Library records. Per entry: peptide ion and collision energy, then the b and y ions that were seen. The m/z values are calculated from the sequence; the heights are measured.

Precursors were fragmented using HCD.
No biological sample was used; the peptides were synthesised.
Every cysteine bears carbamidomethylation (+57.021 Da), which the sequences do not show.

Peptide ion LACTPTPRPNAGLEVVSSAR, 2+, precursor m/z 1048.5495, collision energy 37
BEGIN PEAKS
1. 175.1190 ; intensité 90 <y1>
2. 185.1284 ; intensité 16 <b2>
3. 246.1561 ; intensité 22 <y2>
4. 345.1591 ; intensité 55 <b3>
5. 420.2201 ; intensité 24 <y4>
6. 519.2885 ; intensité 19 <y5>
7. 600.3226 ; intensité 15 <y12^2+>
8. 618.3569 ; intensité 47 <y6>
9. 618.8113 ; intensité 14 <b12^2+>
10. 726.8995 ; intensité 36 <y14^2+>
11. 739.8746 ; intensité 20 <b14^2+>
12. 747.3995 ; intensité 16 <y7>
13. 825.9497 ; intensité 39 <y16^2+>
14. 876.4736 ; intensité 15 <y17^2+>
15. 917.5051 ; intensité 17 <y9>
16. 988.5422 ; intensité 26 <y10>
17. 1199.6378 ; intensité 100 <y12>
18. 1478.7421 ; intensité 38 <b14>
19. 1577.8104 ; intensité 25 <b15>
END PEAKS

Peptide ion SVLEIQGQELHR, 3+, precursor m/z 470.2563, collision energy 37
BEGIN PEAKS
1. 156.5926 ; intensité 1 <y2^2+>
2. 175.1190 ; intensité 43 <y1>
3. 187.1077 ; intensité 46 <b2>
4. 213.1346 ; intensité 1 <y3^2+>
5. 277.6559 ; intensité 1 <y4^2+>
6. 300.1918 ; intensité 6 <b3>
7. 312.1779 ; intensité 31 <y2>
8. 341.6852 ; intensité 1 <y5^2+>
9. 370.1959 ; intensité 5 <y6^2+>
10. 425.2619 ; intensité 22 <y3>
11. 429.2344 ; intensité 3 <b4>
12. 434.2252 ; intensité 6 <y7^2+>
13. 490.7672 ; intensité 6 <y8^2+>
14. 542.3184 ; intensité 1 <b5>
15. 554.3045 ; intensité 24 <y4>
16. 611.8306 ; intensité 1 <y10^2+>
17. 682.3631 ; intensité 12 <y5>
18. 739.3846 ; intensité 100 <y6>
19. 867.4431 ; intensité 47 <y7>
20. 980.5272 ; intensité 23 <y8>
21. 1109.5698 ; intensité 4 <y9>
END PEAKS

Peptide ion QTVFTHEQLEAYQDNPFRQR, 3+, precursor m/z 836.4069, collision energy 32
BEGIN PEAKS
1. 175.1190 ; intensité 15 <y1>
2. 230.1135 ; intensité 27 <b2>
3. 303.1775 ; intensité 7 <y2>
4. 329.1819 ; intensité 12 <b3>
5. 352.2036 ; intensité 5 <y5^2+>
6. 409.2250 ; intensité 77 <y6^2+>
7. 466.7385 ; intensité 3 <y7^2+>
8. 476.2504 ; intensité 3 <b4>
9. 486.2327 ; intensité 2 <b8^2+>
10. 530.7678 ; intensité 4 <y8^2+>
11. 612.2994 ; intensité 2 <y9^2+>
12. 647.8180 ; intensité 18 <y10^2+>
13. 703.3998 ; intensité 3 <y5>
14. 712.3393 ; intensité 13 <y11^2+>
15. 768.8813 ; intensité 15 <y12^2+>
16. 788.3755 ; intensité 4 <b13^2+>
17. 817.4427 ; intensité 29 <y6>
18. 832.9106 ; intensité 45 <y13^2+>
19. 843.3995 ; intensité 3 <b7>
20. 897.4319 ; intensité 79 <y14^2+>
21. 932.4697 ; intensité 2 <y7>
22. 965.9614 ; intensité 100 <y15^2+>
23. 1016.4852 ; intensité 77 <y16^2+>
24. 1090.0194 ; intensité 89 <y17^2+>
25. 1139.5536 ; intensité 45 <y18^2+>
26. 1190.0775 ; intensité 9 <y19^2+>
27. 1223.5916 ; intensité 2 <y9>
28. 1294.6287 ; intensité 2 <y10>
29. 1690.7708 ; intensité 2 <b14>
END PEAKS

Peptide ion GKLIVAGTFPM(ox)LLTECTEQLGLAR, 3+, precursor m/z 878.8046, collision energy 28
BEGIN PEAKS
1. 175.1190 ; intensité 28 <y1>
2. 186.1237 ; intensité 11 <b2>
3. 246.1561 ; intensité 27 <y2>
4. 299.2078 ; intensité 11 <b3>
5. 359.2401 ; intensité 16 <y3>
6. 412.2918 ; intensité 19 <b4>
7. 416.2616 ; intensité 77 <y4>
8. 511.3603 ; intensité 23 <b5>
9. 529.3456 ; intensité 31 <y5>
10. 566.3152 ; intensité 22 <b11^2+>
11. 582.3973 ; intensité 16 <b6>
12. 622.8572 ; intensité 14 <b12^2+>
13. 657.4042 ; intensité 28 <y6>
14. 740.4665 ; intensité 9 <b8>
15. 786.4468 ; intensité 42 <y7>
16. 874.4395 ; intensité 44 <y15^2+>
17. 887.4945 ; intensité 66 <y8>
18. 1047.5251 ; intensité 69 <y9>
19. 1053.5342 ; intensité 10 <b19^2+>
20. 1131.6230 ; intensité 21 <b11>
21. 1168.6030 ; intensité 9 <y21^2+>
22. 1176.5677 ; intensité 58 <y10>
23. 1244.7072 ; intensité 19 <b12>
24. 1277.6155 ; intensité 100 <y11>
25. 1357.7913 ; intensité 12 <b13>
26. 1390.6995 ; intensité 17 <y12>
END PEAKS

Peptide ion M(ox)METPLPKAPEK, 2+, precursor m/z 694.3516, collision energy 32
BEGIN PEAKS
1. 147.1128 ; intensité 14 <y1>
2. 276.1554 ; intensité 5 <y2>
3. 279.0832 ; intensité 70 <b2>
4. 335.2001 ; intensité 1 <y6^2+>
5. 373.2082 ; intensité 62 <y3>
6. 408.1258 ; intensité 54 <b3>
7. 440.2686 ; intensité 8 <y8^2+>
8. 444.2453 ; intensité 26 <y4>
9. 490.7924 ; intensité 5 <y9^2+>
10. 509.1734 ; intensité 25 <b4>
11. 555.3137 ; intensité 2 <y10^2+>
12. 572.3402 ; intensité 3 <y5>
13. 606.2262 ; intensité 1 <b5>
14. 620.8339 ; intensité 2 <y11^2+>
15. 669.3930 ; intensité 89 <y6>
16. 719.3102 ; intensité 4 <b6>
17. 782.4771 ; intensité 7 <y7>
18. 879.5298 ; intensité 100 <y8>
19. 944.4580 ; intensité 1 <b8>
20. 980.5775 ; intensité 42 <y9>
21. 1015.4951 ; intensité 8 <b9>
22. 1109.6201 ; intensité 26 <y10>
23. 1240.6606 ; intensité 7 <y11>
END PEAKS

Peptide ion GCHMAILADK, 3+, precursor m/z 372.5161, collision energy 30
BEGIN PEAKS
1. 147.1128 ; intensité 86 <y1>
2. 223.6341 ; intensité 6 <y4^2+>
3. 262.1397 ; intensité 84 <y2>
4. 333.1768 ; intensité 100 <y3>
5. 355.1183 ; intensité 60 <b3>
6. 446.2609 ; intensité 96 <y4>
7. 486.1588 ; intensité 34 <b4>
8. 557.1959 ; intensité 93 <b5>
9. 559.3450 ; intensité 8 <y5>
10. 670.2800 ; intensité 27 <b6>
END PEAKS

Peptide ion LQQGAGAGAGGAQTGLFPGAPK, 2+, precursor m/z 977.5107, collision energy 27
BEGIN PEAKS
1. 242.1499 ; intensité 23 <b2>
2. 244.1656 ; intensité 31 <y2>
3. 370.2085 ; intensité 19 <b3>
4. 427.2299 ; intensité 7 <b4>
5. 469.2769 ; intensité 100 <y5>
6. 498.2671 ; intensité 15 <b5>
7. 555.2885 ; intensité 4 <b6>
8. 616.3453 ; intensité 27 <y6>
9. 626.3256 ; intensité 15 <b7>
10. 683.3471 ; intensité 5 <b8>
11. 729.4294 ; intensité 3 <y7>
12. 754.3842 ; intensité 12 <b9>
13. 786.4509 ; intensité 12 <y8>
14. 792.9101 ; intensité 3 <y19^2+>
15. 811.4057 ; intensité 4 <b10>
16. 856.9394 ; intensité 28 <y20^2+>
17. 887.4985 ; intensité 15 <y9>
18. 920.9686 ; intensité 5 <y21^2+>
19. 939.4643 ; intensité 4 <b12>
20. 1015.5571 ; intensité 9 <y10>
21. 1067.5228 ; intensité 5 <b13>
22. 1086.5942 ; intensité 9 <y11>
23. 1143.6157 ; intensité 15 <y12>
24. 1200.6372 ; intensité 44 <y13>
25. 1225.5920 ; intensité 4 <b15>
26. 1271.6743 ; intensité 18 <y14>
27. 1328.6957 ; intensité 61 <y15>
28. 1338.6760 ; intensité 7 <b16>
29. 1399.7328 ; intensité 18 <y16>
30. 1456.7543 ; intensité 38 <y17>
31. 1485.7445 ; intensité 13 <b17>
32. 1527.7914 ; intensité 7 <y18>
33. 1584.8129 ; intensité 25 <y19>
34. 1710.8558 ; intensité 4 <b20>
35. 1712.8715 ; intensité 4 <y20>
END PEAKS

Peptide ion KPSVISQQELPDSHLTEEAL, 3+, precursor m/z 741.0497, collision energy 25
BEGIN PEAKS
1. 132.1019 ; intensité 100 <y1>
2. 203.1390 ; intensité 68 <y2>
3. 226.1550 ; intensité 10 <b2>
4. 332.1816 ; intensité 5 <y3>
5. 412.2554 ; intensité 12 <b4>
6. 434.7480 ; intensité 12 <b8^2+>
7. 499.2693 ; intensité 77 <b9^2+>
8. 525.3395 ; intensité 21 <b5>
9. 555.8113 ; intensité 37 <b10^2+>
10. 612.3715 ; intensité 11 <b6>
11. 677.3303 ; intensité 5 <y12^2+>
12. 740.4301 ; intensité 17 <b7>
13. 773.8966 ; intensité 8 <b14^2+>
14. 830.4387 ; intensité 11 <b15^2+>
15. 868.4887 ; intensité 13 <b8>
16. 880.9625 ; intensité 14 <b16^2+>
17. 899.4469 ; intensité 6 <y8>
18. 945.4838 ; intensité 20 <b17^2+>
19. 997.5313 ; intensité 57 <b9>
20. 1010.0051 ; intensité 72 <b18^2+>
21. 1045.5237 ; intensité 47 <b19^2+>
22. 1047.0234 ; intensité 40 <y19^2+>
23. 1110.6154 ; intensité 28 <b10>
24. 1111.5266 ; intensité 73 <y10>
25. 1224.6107 ; intensité 9 <y11>
END PEAKS

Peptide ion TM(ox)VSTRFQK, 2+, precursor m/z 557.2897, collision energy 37
BEGIN PEAKS
1. 147.1128 ; intensité 37 <y1>
2. 249.0903 ; intensité 51 <b2>
3. 275.1714 ; intensité 3 <y2>
4. 348.1588 ; intensité 8 <b3>
5. 383.7140 ; intensité 3 <y6^2+>
6. 422.2398 ; intensité 4 <y3>
7. 433.2481 ; intensité 8 <y7^2+>
8. 506.7658 ; intensité 5 <y8^2+>
9. 578.3409 ; intensité 4 <y4>
10. 679.3886 ; intensité 13 <y5>
11. 692.3396 ; intensité 4 <b6>
12. 766.4206 ; intensité 87 <y6>
13. 839.4080 ; intensité 3 <b7>
14. 865.4890 ; intensité 100 <y7>
15. 1012.5244 ; intensité 2 <y8>
END PEAKS

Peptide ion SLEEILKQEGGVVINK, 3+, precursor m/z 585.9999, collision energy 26
BEGIN PEAKS
1. 147.1128 ; intensité 2 <y1>
2. 201.1234 ; intensité 30 <b2>
3. 261.1557 ; intensité 9 <y2>
4. 286.6920 ; intensité 1 <y5^2+>
5. 330.1660 ; intensité 9 <b3>
6. 374.2398 ; intensité 7 <y3>
7. 459.2086 ; intensité 9 <b4>
8. 471.2687 ; intensité 1 <b8^2+>
9. 472.2640 ; intensité 3 <y9^2+>
10. 473.3082 ; intensité 12 <y4>
11. 536.3115 ; intensité 18 <y10^2+>
12. 572.2926 ; intensité 7 <b5>
13. 572.3766 ; intensité 1 <y5>
14. 592.8535 ; intensité 23 <y11^2+>
15. 629.3981 ; intensité 6 <y6>
16. 649.3956 ; intensité 22 <y12^2+>
17. 685.3767 ; intensité 5 <b6>
18. 686.4196 ; intensité 18 <y7>
19. 713.9169 ; intensité 39 <y13^2+>
20. 778.4381 ; intensité 100 <y14^2+>
21. 815.4622 ; intensité 8 <y8>
22. 834.9802 ; intensité 2 <y15^2+>
23. 941.5302 ; intensité 3 <b8>
24. 943.5208 ; intensité 8 <y9>
25. 1070.5729 ; intensité 1 <b9>
26. 1071.6157 ; intensité 3 <y10>
END PEAKS

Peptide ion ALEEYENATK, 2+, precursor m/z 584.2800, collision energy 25
BEGIN PEAKS
1. 147.1128 ; intensité 7 <y1>
2. 185.1284 ; intensité 69 <b2>
3. 248.1605 ; intensité 12 <y2>
4. 314.1711 ; intensité 16 <b3>
5. 319.1976 ; intensité 7 <y3>
6. 363.1768 ; intensité 8 <y6^2+>
7. 433.2405 ; intensité 15 <y4>
8. 443.2137 ; intensité 10 <b4>
9. 492.2195 ; intensité 11 <y8^2+>
10. 548.7615 ; intensité 11 <y9^2+>
11. 562.2831 ; intensité 24 <y5>
12. 606.2770 ; intensité 3 <b5>
13. 725.3464 ; intensité 48 <y6>
14. 735.3196 ; intensité 1 <b6>
15. 849.3625 ; intensité 1 <b7>
16. 854.3890 ; intensité 53 <y7>
17. 920.3996 ; intensité 2 <b8>
18. 983.4316 ; intensité 100 <y8>
19. 1021.4473 ; intensité 1 <b9>
20. 1096.5157 ; intensité 1 <y9>
END PEAKS

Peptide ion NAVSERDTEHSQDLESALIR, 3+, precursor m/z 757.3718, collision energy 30
BEGIN PEAKS
1. 175.1190 ; intensité 40 <y1>
2. 186.0873 ; intensité 45 <b2>
3. 285.1557 ; intensité 33 <b3>
4. 288.2030 ; intensité 8 <y2>
5. 472.3242 ; intensité 10 <y4>
6. 559.3562 ; intensité 46 <y5>
7. 570.2574 ; intensité 72 <b10^2+>
8. 613.7734 ; intensité 38 <b11^2+>
9. 634.8333 ; intensité 38 <y11^2+>
10. 677.8027 ; intensité 25 <b12^2+>
11. 688.3988 ; intensité 43 <y6>
12. 735.3162 ; intensité 100 <b13^2+>
13. 749.8784 ; intensité 9 <y13^2+>
14. 772.3584 ; intensité 18 <b7>
15. 791.8582 ; intensité 21 <b14^2+>
16. 801.4828 ; intensité 52 <y7>
17. 856.3795 ; intensité 30 <b15^2+>
18. 873.4061 ; intensité 9 <b8>
19. 885.4424 ; intensité 14 <y15^2+>
20. 899.8956 ; intensité 12 <b16^2+>
21. 916.5098 ; intensité 70 <y8>
22. 993.4798 ; intensité 69 <y17^2+>
23. 1002.4487 ; intensité 83 <b9>
24. 1043.0140 ; intensité 53 <y18^2+>
25. 1044.5684 ; intensité 40 <y9>
26. 1078.5326 ; intensité 11 <y19^2+>
27. 1131.6005 ; intensité 71 <y10>
END PEAKS

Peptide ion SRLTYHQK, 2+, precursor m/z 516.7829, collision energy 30
BEGIN PEAKS
1. 147.1128 ; intensité 14 <y1>
2. 244.1404 ; intensité 3 <b2>
3. 275.1714 ; intensité 21 <y2>
4. 379.7008 ; intensité 36 <b6^2+>
5. 412.2303 ; intensité 11 <y3>
6. 443.7301 ; intensité 77 <b7^2+>
7. 458.2722 ; intensité 3 <b4>
8. 621.3355 ; intensité 31 <b5>
9. 676.3413 ; intensité 5 <y5>
10. 758.3944 ; intensité 100 <b6>
11. 789.4254 ; intensité 7 <y6>
12. 886.4530 ; intensité 23 <b7>
END PEAKS

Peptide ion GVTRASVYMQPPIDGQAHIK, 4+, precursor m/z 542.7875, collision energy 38
BEGIN PEAKS
1. 147.1128 ; intensité 96 <y1>
2. 157.0972 ; intensité 20 <b2>
3. 258.1448 ; intensité 29 <b3>
4. 260.1969 ; intensité 34 <y2>
5. 286.6612 ; intensité 5 <b6^2+>
6. 397.2558 ; intensité 9 <y3>
7. 414.2459 ; intensité 9 <b4>
8. 468.2929 ; intensité 9 <y4>
9. 489.7720 ; intensité 48 <y9^2+>
10. 538.2984 ; intensité 90 <y10^2+>
11. 572.3151 ; intensité 49 <b6>
12. 653.3729 ; intensité 43 <y6>
13. 671.3835 ; intensité 90 <b7>
14. 768.3999 ; intensité 73 <y7>
15. 834.4468 ; intensité 100 <b8>
16. 881.4839 ; intensité 27 <y8>
17. 965.4873 ; intensité 34 <b9>
18. 978.5367 ; intensité 39 <y9>
19. 1075.5895 ; intensité 9 <y10>
END PEAKS